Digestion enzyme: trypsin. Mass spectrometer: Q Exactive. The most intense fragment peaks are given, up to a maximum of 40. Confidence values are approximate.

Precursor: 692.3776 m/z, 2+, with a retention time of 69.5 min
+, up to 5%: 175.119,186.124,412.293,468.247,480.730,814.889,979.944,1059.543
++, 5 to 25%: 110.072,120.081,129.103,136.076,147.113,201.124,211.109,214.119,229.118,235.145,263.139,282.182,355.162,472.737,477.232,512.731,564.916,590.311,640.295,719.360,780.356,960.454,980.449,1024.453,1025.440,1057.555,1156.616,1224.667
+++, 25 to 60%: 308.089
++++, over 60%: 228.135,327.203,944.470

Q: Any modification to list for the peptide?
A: Negative.

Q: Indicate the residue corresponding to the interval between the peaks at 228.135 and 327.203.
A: The match is valine (V): gap 99.068, residue mass 99.068.

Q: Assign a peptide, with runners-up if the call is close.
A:
  INVLPQEIGDASK	high

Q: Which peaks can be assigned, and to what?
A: 129.103 [y1-H2O] | 147.113 [y1] | 186.124 [internal-NV-CO] | 211.109 [b2-NH3] | 214.119 [internal-NV] | 228.135 [b2] | 327.203 [b3] | 355.162 [internal-PQE] | 468.247 [internal-LPQE] | 472.737 [y9^2+] | 477.232 [y5] | 590.311 [y6] | 640.295 [internal-PQEIGD] | 719.360 [y7] | 944.470 [y9] | 1057.555 [y10] | 1156.616 [y11]